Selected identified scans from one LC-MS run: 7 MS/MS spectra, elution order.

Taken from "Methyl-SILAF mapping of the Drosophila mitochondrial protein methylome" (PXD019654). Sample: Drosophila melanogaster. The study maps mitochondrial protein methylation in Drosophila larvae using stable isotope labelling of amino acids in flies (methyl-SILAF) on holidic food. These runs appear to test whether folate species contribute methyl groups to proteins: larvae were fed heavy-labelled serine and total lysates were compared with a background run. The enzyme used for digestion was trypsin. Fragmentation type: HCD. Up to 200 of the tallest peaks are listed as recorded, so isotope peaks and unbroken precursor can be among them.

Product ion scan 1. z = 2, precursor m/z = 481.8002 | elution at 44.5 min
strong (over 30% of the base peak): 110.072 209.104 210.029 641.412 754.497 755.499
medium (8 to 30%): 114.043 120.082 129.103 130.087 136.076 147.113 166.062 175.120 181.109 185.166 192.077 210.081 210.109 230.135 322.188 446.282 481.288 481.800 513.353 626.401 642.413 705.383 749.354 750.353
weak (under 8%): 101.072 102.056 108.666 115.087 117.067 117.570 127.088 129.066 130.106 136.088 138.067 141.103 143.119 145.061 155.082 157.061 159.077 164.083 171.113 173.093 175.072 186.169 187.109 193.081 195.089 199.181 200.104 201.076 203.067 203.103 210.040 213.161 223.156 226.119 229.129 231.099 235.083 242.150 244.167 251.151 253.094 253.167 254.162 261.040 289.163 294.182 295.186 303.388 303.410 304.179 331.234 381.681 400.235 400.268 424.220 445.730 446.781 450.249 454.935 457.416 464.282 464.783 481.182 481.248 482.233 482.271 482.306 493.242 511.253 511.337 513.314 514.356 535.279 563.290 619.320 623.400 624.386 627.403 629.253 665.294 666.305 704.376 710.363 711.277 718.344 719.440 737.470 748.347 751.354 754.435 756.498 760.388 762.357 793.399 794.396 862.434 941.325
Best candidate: AHLQIRPK (firm)
Formula: C43H75N15O10
Mass error: +3.9 ppm
Fragment assignments:
Q immonium: 101.07
H immonium: 110.07
y(1)-18: 129.10
y(1)-17: 130.09
y(1)-18 iso1: 130.11
y(1): 147.11
a(2): 181.11
b(2): 209.10
int(HL-28): 223.16
int(LQ): 242.15
y(2): 244.17
int(HL): 251.15
int(RP): 254.16
b(3)-18: 304.18
b(3): 322.19
b(7)-17(2+): 400.24
y(3): 400.27
y(7)(2+): 446.28
y(7)(2+) iso1: 446.78
b(4): 450.25
p(2+): 481.80
p(2+) iso1: 482.31
int(LQIR): 511.34
y(4): 513.35
y(4) iso1: 514.36
y(5)-17: 624.39
y(5): 641.41
y(5) iso1: 642.41
b(6): 719.44
y(6)-17: 737.47
y(6): 754.50
y(6) iso1: 755.50
y(6) iso2: 756.50

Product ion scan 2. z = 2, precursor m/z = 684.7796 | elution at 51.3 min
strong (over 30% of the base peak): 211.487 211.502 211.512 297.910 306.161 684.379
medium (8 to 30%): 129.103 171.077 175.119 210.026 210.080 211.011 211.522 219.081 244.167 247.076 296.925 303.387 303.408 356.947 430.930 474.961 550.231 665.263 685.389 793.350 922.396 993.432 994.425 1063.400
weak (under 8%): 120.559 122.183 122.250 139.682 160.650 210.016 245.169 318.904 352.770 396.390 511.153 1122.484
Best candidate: DMEAEKDEDMR (firm)
Formula: C52H85N15O24S2
Mass error: +8.3 ppm
Fragment assignments:
y(1): 175.12
a(2): 219.08
b(2): 247.08
y(2): 306.16
y(4): 550.23
y(5): 665.26
y(6): 793.35
y(7): 922.40
y(8): 993.43
b(9): 1063.40
y(9): 1122.48

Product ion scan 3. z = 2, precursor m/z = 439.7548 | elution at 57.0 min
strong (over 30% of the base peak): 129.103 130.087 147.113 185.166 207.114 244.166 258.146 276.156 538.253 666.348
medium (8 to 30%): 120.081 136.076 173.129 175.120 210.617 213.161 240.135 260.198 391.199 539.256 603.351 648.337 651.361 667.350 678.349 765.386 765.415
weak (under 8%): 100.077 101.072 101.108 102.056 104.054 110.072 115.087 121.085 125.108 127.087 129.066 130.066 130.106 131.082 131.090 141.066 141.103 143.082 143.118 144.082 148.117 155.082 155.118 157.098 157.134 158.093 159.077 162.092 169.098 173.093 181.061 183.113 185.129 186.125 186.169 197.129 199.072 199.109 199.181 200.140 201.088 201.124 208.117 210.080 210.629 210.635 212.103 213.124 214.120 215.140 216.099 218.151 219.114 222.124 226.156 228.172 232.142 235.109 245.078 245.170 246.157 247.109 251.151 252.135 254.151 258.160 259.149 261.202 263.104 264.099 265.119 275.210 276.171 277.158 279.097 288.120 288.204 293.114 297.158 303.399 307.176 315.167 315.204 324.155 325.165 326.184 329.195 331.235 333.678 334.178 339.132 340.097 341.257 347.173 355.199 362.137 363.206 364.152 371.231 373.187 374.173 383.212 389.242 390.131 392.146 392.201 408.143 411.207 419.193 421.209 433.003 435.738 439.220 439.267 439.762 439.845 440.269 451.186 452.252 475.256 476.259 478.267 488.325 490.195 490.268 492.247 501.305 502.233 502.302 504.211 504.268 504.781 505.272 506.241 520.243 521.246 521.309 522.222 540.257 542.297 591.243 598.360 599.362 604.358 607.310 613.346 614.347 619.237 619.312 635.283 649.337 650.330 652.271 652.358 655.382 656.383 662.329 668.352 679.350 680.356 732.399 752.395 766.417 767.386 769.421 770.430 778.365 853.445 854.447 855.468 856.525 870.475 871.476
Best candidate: LVKFDEK (firm)
Formula: C41H67N9O12
Mass error: +4.7 ppm
Fragment assignments:
K immonium: 101.11
E immonium: 102.06
F immonium: 120.08
F immonium iso1: 121.09
y(1)-18: 129.10
y(1)-17: 130.09
y(1)-18 iso1: 130.11
y(1)-17 iso1: 131.09
y(1): 147.11
y(1) iso1: 148.12
a(2): 185.17
a(2) iso1: 186.17
b(2): 213.16
int(VK): 228.17
int(DE): 245.08
y(2)-18: 258.15
y(2)-18 iso1: 259.15
int(FD): 263.10
y(2): 276.16
int(KF): 276.17
y(2) iso1: 277.16
y(5)-17(2+): 325.17
y(5)(2+): 333.68
y(5)(2+) iso1: 334.18
b(3): 341.26
y(6)(2+): 383.21
int(KFD): 391.20
int(FDE): 392.15
int(KFD) iso1: 392.20
b(4): 488.33
int(VKFD): 490.27
y(4)-18: 520.24
y(4)-18 iso1: 521.25
y(4): 538.25
y(4) iso1: 539.26
y(4) iso2: 540.26
b(5): 603.35
b(5) iso1: 604.36
y(5)-18: 648.34
y(5)-18 iso1: 649.34
y(5): 666.35
y(5) iso1: 667.35
y(5) iso2: 668.35
b(6): 732.40
y(6): 765.42
y(6) iso1: 766.42
Likely also present: SFGGVTNGPPEKK, 3+, precursor 439.90. Ions: b(2) 235.11, y(2) 275.21, y(4) 501.31, y(5) 598.36, y(6) 655.38, y(7) 769.42, y(8) 870.48

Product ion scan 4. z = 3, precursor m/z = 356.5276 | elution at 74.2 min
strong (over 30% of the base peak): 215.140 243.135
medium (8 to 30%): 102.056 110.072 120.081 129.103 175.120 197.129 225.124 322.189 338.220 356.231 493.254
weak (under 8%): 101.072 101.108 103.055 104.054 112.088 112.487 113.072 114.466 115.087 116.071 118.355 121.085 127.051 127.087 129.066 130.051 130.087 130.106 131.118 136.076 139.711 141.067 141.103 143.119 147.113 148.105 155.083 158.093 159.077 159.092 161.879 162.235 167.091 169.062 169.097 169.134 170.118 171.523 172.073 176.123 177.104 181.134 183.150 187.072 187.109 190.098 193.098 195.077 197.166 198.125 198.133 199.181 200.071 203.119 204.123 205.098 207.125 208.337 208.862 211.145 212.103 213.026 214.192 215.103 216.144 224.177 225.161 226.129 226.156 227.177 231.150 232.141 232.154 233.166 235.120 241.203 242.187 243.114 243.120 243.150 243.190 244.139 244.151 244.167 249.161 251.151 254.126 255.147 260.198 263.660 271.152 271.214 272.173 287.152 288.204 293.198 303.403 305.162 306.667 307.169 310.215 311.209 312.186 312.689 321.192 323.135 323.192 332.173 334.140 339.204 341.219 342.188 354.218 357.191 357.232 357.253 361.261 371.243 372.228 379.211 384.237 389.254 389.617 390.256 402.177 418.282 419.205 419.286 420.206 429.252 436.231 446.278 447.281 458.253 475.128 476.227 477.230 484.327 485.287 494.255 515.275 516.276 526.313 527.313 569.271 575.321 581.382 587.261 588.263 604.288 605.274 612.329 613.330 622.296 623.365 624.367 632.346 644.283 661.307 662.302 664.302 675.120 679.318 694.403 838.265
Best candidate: KIFGEGNFR (firm)
Formula: C49H74N14O13
Mass error: +4.7 ppm
Fragment assignments:
a(1): 101.11
E immonium: 102.06
R-17 immonium: 112.09
F immonium: 120.08
F immonium iso1: 121.09
y(1)-17: 158.09
y(1): 175.12
y(1) iso1: 176.12
a(2): 214.19
b(2)-18: 224.18
b(2)-17: 225.16
b(2): 242.19
y(2)-17: 305.16
y(2): 322.19
y(2) iso1: 323.19
int(FGE): 334.14
a(3): 361.26
b(3)-18: 371.24
b(3)-17: 372.23
b(3): 389.25
b(3) iso1: 390.26
a(4): 418.28
y(3)-17: 419.21
a(4) iso1: 419.29
y(3)-17 iso1: 420.21
b(4)-17: 429.25
y(3): 436.23
b(4): 446.28
b(4) iso1: 447.28
y(4)-17: 476.23
y(4)-17 iso1: 477.23
y(4): 493.25
y(4) iso1: 494.26
b(5): 575.32
y(5)-18: 604.29
y(5)-17: 605.27
y(5): 622.30
b(6): 632.35
y(6)-18: 661.31
y(6): 679.32
Likely also present: NRLEDVAPHLTR, 4+, precursor 355.95. Ions: b(2) 271.15, b(3) 384.24, y(4) 526.31, y(5) 623.37, y(6) 694.40

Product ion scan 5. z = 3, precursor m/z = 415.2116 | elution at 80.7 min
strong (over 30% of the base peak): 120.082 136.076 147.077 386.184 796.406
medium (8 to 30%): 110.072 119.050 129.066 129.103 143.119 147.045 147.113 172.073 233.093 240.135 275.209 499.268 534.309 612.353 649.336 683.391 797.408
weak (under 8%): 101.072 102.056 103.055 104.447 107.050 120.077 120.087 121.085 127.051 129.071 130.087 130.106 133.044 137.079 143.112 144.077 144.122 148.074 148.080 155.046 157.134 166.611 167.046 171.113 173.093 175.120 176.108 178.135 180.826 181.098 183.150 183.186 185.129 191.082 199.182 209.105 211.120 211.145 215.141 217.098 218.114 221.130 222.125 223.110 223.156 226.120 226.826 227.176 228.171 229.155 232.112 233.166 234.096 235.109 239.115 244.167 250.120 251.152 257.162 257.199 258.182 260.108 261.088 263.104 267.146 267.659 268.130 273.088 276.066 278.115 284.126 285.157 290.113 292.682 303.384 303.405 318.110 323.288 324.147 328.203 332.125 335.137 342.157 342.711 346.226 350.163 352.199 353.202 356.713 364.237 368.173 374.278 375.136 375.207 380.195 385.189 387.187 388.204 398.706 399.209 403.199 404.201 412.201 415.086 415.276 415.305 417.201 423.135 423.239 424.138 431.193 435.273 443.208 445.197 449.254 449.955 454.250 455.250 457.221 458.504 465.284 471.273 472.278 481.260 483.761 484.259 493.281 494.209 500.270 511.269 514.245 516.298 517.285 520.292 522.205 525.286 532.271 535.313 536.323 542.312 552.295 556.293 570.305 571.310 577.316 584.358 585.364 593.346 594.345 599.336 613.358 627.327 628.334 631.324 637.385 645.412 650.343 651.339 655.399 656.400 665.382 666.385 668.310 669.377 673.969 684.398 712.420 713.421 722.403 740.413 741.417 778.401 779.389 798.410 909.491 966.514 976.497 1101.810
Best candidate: YNGIFDC[+57.0215]VKK (firm)
Formula: C56H86N14O16S
Mass error: +5.0 ppm
Fragment assignments:
F immonium: 120.08
F immonium iso1: 121.09
y(1)-18: 129.10
y(1)-17: 130.09
y(1)-18 iso1: 130.11
C(cam) immonium: 133.04
Y immonium: 136.08
Y immonium iso1: 137.08
y(1): 147.11
a(2): 250.12
y(2)-18: 257.20
y(2)-17: 258.18
b(2)-17: 261.09
y(4)(2+): 267.66
y(2): 275.21
b(2): 278.12
int(NGI): 285.16
b(3)-17: 318.11
b(3): 335.14
y(3): 374.28
int(DC[+57.0215]V): 375.14
int(C[+57.0215]VK): 388.20
y(6)(2+): 398.71
y(6)(2+) iso1: 399.21
int(FDC[+57.0215]): 423.14
int(FDC[+57.0215]) iso1: 424.14
b(4)-17: 431.19
y(7)(2+): 455.25
y(8)(2+): 483.76
y(8)(2+) iso1: 484.26
y(4)-18: 516.30
y(4)-17: 517.29
int(FDC[+57.0215]V): 522.21
y(9)-17(2+): 532.27
y(4): 534.31
y(4) iso1: 535.31
y(5)-18: 631.32
y(5): 649.34
y(5) iso1: 650.34
y(6)-18: 778.40
y(6): 796.41
y(6) iso1: 797.41
y(6) iso2: 798.41
y(7): 909.49
y(8): 966.51

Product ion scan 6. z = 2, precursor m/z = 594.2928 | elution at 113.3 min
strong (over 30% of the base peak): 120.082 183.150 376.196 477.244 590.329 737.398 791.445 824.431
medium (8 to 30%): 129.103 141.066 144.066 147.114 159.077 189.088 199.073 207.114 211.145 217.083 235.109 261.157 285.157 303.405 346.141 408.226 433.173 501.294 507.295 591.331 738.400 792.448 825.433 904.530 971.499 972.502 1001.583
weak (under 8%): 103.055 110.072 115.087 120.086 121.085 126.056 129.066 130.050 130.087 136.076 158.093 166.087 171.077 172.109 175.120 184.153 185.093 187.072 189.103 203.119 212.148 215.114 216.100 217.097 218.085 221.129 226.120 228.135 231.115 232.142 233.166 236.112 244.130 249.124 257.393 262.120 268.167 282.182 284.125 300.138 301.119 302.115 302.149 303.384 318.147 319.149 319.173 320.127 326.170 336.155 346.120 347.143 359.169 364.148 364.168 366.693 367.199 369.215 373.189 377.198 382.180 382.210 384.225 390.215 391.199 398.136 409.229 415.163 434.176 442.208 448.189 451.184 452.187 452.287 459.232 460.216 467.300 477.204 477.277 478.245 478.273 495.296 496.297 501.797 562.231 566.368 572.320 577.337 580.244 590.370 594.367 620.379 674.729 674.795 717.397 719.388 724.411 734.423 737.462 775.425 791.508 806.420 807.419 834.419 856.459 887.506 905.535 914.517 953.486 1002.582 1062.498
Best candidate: DTFSFLTGSGR (firm)
Formula: C52H78N14O18
Mass error: +7.7 ppm
Fragment assignments:
F immonium: 120.08
F immonium iso1: 121.09
int(TG-18): 141.07
y(1)-17: 158.09
int(TG): 159.08
y(1): 175.12
a(2): 189.09
b(2)-18: 199.07
int(FS-28): 207.11
y(2)-17: 215.11
b(2): 217.08
int(FS-18): 217.10
b(2) iso1: 218.09
int(TF-28): 221.13
int(TF-18): 231.12
y(2): 232.14
int(FS): 235.11
int(FS) iso1: 236.11
int(TF): 249.12
y(3)-17: 302.15
y(3): 319.17
a(3): 336.16
b(3)-18: 346.14
b(3)-18 iso1: 347.14
y(4)-17: 359.17
int(FSF-18): 364.17
y(4): 376.20
y(4) iso1: 377.20
int(FSF): 382.18
b(4)-18: 433.17
b(4)-18 iso1: 434.18
b(4): 451.18
b(4) iso1: 452.19
y(5)-18: 459.23
y(5)-17: 460.22
y(5): 477.24
y(5) iso1: 478.25
y(6)-18: 572.32
b(5)-18: 580.24
y(6): 590.33
y(6) iso1: 591.33
y(7)-18: 719.39
y(7): 737.40
y(7) iso1: 738.40
y(8)-18: 806.42
y(8)-18 iso1: 807.42
y(8): 824.43
y(8) iso1: 825.43
y(9)-18: 953.49
y(9): 971.50
y(9) iso1: 972.50
Likely also present: ADPLGNLVFNK, 2+, precursor 594.33. Ions: y(1) 147.11, b(2) 187.07, y(2) 261.16, b(3) 284.13, y(3) 408.23, y(4) 507.30, y(5) 620.38, y(6) 734.42, y(7) 791.45, y(8) 904.53, y(9) 1001.58

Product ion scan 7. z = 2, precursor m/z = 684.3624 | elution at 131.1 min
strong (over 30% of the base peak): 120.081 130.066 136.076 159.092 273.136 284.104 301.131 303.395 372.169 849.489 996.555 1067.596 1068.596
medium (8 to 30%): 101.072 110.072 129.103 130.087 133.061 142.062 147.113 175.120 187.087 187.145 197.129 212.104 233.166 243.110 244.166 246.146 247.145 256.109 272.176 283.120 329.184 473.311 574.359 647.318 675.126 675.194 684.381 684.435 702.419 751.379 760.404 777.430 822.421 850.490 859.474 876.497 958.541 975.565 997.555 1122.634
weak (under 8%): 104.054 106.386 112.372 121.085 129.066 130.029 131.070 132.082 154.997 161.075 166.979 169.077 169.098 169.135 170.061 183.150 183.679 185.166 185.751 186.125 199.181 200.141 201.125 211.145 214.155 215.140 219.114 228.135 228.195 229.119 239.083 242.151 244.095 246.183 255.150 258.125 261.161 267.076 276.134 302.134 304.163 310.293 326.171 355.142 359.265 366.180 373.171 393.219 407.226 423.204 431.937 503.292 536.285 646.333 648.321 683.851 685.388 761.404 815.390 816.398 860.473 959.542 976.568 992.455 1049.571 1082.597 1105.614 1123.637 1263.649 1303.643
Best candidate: NWAFFQTNLVK (firm)
Formula: C66H94N16O16
Mass error: +5.0 ppm
Fragment assignments:
Q immonium: 101.07
F immonium: 120.08
F immonium iso1: 121.09
y(1)-18: 129.10
y(1)-17: 130.09
y(1): 147.11
W immonium: 159.09
int(NL-28): 200.14
int(AF): 219.11
int(NL): 228.14
y(2): 246.18
int(WA): 258.13
a(2): 273.14
int(FQ): 276.13
b(2)-18: 283.12
b(2)-17: 284.10
b(2): 301.13
b(2) iso1: 302.13
int(TNL): 329.18
b(3)-17: 355.14
y(3): 359.27
int(AFF): 366.18
b(3): 372.17
b(3) iso1: 373.17
int(FFQ): 423.20
y(4): 473.31
y(5): 574.36
y(6): 702.42
y(7): 849.49
y(7) iso1: 850.49
y(8): 996.56
y(8) iso1: 997.56
y(9): 1067.60
y(9) iso1: 1068.60